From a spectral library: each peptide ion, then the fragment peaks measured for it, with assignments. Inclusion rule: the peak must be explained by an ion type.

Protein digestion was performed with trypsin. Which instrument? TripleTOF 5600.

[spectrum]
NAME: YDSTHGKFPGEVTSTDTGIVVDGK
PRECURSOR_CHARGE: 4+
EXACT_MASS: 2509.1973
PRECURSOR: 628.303
mz	Intensity	assignment
70.066	36	immonium P
72.083	67	immonium V
74.061	30	y1++
84.080	9	immonium K-NH3
86.097	100	immonium L/I
88.041	8	immonium D
110.070	9	immonium H
120.080	19	immonium F
129.103	18	y1-H2O
147.110	9	y1
201.122	12	internal-VT
204.132	19	y2
229.115	14	internal-EV
284.120	9	internal-PGE
319.164	38	y3
383.186	9	internal-PGEV
418.223	21	y4
517.306	49	y5
610.250	12	b11++
630.384	8	y6
659.801	15	b12++
687.429	16	y7
710.318	13	b13++
795.362	8	b15-H2O++
903.431	12	b17-H2O++
936.402	16	b8
1704.780	8	b16-H2O
1722.775	11	b16
1975.912	9	b19-H2O
Reliability: 99%

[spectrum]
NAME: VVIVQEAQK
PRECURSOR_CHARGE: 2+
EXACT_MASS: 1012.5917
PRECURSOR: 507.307
mz	Intensity	assignment
72.081	26	immonium V
86.096	16	immonium L/I
129.099	3	y1-H2O
147.113	2	y1
171.145	46	a2
199.138	36	b2
213.161	4	internal-VI
258.145	3	y2-NH3
275.173	4	y2
312.222	4	b3
329.140	3	internal-QEA
346.203	10	y3
357.180	2	internal-VQE
475.253	7	y4
586.284	8	y5-NH3
603.308	24	y5
702.378	28	y6
798.448	2	y7-NH3
815.459	100	y7
816.448	14	y7 M+1
914.530	7	y8
Reliability: 99%

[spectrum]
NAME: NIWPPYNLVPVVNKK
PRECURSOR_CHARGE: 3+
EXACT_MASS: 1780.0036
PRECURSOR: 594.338
mz	Intensity	assignment
70.066	12	immonium P
72.082	25	immonium V
86.097	32	immonium L/I
87.056	6	a1
147.111	5	y1
159.092	16	immonium W
200.138	73	a2
228.133	42	b2
243.151	5	internal-NK
256.141	12	internal-WP-CO
284.138	9	internal-WP
375.162	5	internal-PYN
389.260	11	y3
414.211	19	b3
472.218	12	internal-PPYN
488.332	7	y4
538.334	5	internal-PVVNK
585.308	16	internal-PPYNL
587.324	5	internal-PYNLV
667.393	6	y6-NH3
684.420	100	y12++
684.450	48	y6
768.932	6	y13-NH3++
771.379	6	b6
783.514	5	y7
885.428	10	b7
998.523	6	b8
1270.766	7	y11
1367.786	70	y12
1553.861	19	y13
Reliability: 99%

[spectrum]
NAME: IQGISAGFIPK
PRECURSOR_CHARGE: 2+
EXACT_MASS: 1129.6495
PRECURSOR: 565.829
mz	Intensity	assignment
70.067	6	immonium P
86.097	68	immonium L/I
129.101	3	y1-H2O
225.122	10	b2-NH3
226.154	4	y2-H2O
242.147	43	b2
244.165	50	y2
299.169	27	b3
357.257	6	y3
561.344	6	y5
632.369	4	y6
719.403	20	y7
757.383	3	b8-NH3
832.476	3	y8
889.509	100	y9
999.554	12	y10-H2O
1000.541	6	y10-NH3
1017.552	3	y10
1130.645	7	parent
Reliability: 99%

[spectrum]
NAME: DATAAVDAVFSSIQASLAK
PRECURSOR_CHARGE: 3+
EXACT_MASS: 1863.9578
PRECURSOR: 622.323
mz	Intensity	assignment
72.082	48	immonium V
74.061	6	y1++
86.097	25	immonium L/I
120.080	73	immonium F
147.111	8	y1
159.075	31	a2
173.090	6	internal-AT
187.068	27	b2
207.110	8	internal-FS-CO
215.098	6	internal-VD
217.095	6	internal-FS-H2O
218.148	11	y2
235.103	6	internal-FS
242.149	7	internal-IQ
244.125	8	internal-ATA
270.110	29	b3-H2O
286.143	33	internal-AVD
288.118	26	b3
331.234	12	y3
341.147	32	b4-H2O
357.177	23	internal-AAVD
359.155	12	b4
400.221	7	internal-SIQA
412.187	13	b5-H2O
418.265	27	y4
430.191	30	b5
489.303	36	y5
511.245	16	b6-H2O
529.259	24	b6
600.345	11	y6-NH3
617.357	74	y6
626.277	13	b7-H2O
644.295	11	b7
697.319	32	b8-H2O
715.323	29	b8
730.446	31	y7
796.378	27	b9-H2O
814.393	17	b9
817.474	63	y8
904.505	100	y9
1033.554	8	y10-H2O
1051.566	82	y10
1150.651	7	y11
Reliability: 99%